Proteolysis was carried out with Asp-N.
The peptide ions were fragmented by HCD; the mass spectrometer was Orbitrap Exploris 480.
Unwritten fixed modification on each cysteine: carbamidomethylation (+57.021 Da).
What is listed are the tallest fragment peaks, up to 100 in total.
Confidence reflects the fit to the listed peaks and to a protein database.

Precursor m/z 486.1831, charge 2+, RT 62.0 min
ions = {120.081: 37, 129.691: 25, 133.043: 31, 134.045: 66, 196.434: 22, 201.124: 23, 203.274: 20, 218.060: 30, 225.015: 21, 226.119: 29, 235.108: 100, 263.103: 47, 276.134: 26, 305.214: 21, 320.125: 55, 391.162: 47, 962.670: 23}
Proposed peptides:
1. DFGAMGCVD 99%
Calculated mass: 970.3525 Da; Mass error: -0.8 ppm; Explained intensity: 70%; Backbone bonds with an ion: 4 of 8; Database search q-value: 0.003; Measured neutral mass: 970.352 Da
Assigned peaks: imm(F) 120.081 | imm(C(cam)) 133.043 | y1 134.045 | int GC 218.060 | a2 235.108 | b2 263.103 | int FGA 276.134 | b3 320.125 | b4 391.162